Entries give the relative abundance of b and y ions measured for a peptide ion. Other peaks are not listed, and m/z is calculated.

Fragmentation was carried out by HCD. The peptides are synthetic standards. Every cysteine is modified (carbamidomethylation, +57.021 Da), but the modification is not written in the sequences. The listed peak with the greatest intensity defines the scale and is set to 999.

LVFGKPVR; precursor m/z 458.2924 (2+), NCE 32
175.119 60 y1
213.160 210 b2
250.171 20 y4^2
278.682 30 y5^2
352.216 509 y6^2
371.240 270 y3
401.750 150 y7^2
499.335 60 y4
556.357 400 y5
703.425 999 y6
802.493 70 y7

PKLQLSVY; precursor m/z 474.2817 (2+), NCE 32
182.081 999 y1
226.155 170 b2
281.150 190 y2
334.211 40 b6^2
339.239 80 b3
383.745 20 b7^2
467.298 100 b4
580.382 80 b5
667.414 230 b6
766.482 140 b7
850.503 20 y7

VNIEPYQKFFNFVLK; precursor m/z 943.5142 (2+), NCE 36
147.113 120 y1
214.119 999 b2
260.197 160 y2
327.203 210 b3
359.265 40 y3
456.245 40 b4
506.334 30 y4
620.377 50 y5
715.895 40 y11^2
767.445 70 y6
914.513 90 y7
1042.608 60 y8
1170.667 30 y9
1333.730 20 y10
1430.783 90 y11

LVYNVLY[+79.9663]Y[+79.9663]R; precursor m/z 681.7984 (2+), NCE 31
175.119 80 y1
213.160 320 b2
376.223 20 b3
418.149 70 y2
437.169 30 y5^2
490.266 70 b4
575.722 40 y7^2
589.334 30 b5
661.178 370 y3
774.262 999 y4
873.331 440 y5
987.374 380 y6
1150.437 539 y7
1249.505 30 y8

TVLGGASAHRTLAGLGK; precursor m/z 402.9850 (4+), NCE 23
147.113 10 y1
201.123 210 b2
204.134 30 y2
370.884 10 y11^3
374.240 20 y4
394.563 20 y12^3
408.259 20 y8^2
413.570 70 y13^3
432.577 250 y14^3
445.277 20 y5
470.272 539 y15^3
476.788 50 y9^2
512.307 40 y10^2
555.823 140 y11^2
591.341 60 y12^2
619.852 320 y13^2
648.363 999 y14^2
704.905 10 y15^2

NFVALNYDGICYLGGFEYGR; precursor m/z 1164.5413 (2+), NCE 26
175.119 80 y1
232.140 220 y2
262.119 689 b2
361.187 999 b3
395.204 260 y3
432.224 679 b4
524.246 230 y4
545.308 190 b5
659.351 90 b6
671.315 100 y5
728.336 220 y6
785.358 949 y7
822.414 170 b7
898.442 380 y8
937.441 30 b8
994.463 60 b9
1033.986 20 y18^2
1061.505 310 y9
1107.547 70 b10
1221.536 879 y10
1334.620 130 y11
1391.641 649 y12
1506.668 529 y13
1669.732 410 y14
1783.774 440 y15
1896.859 180 y16
1967.896 190 y17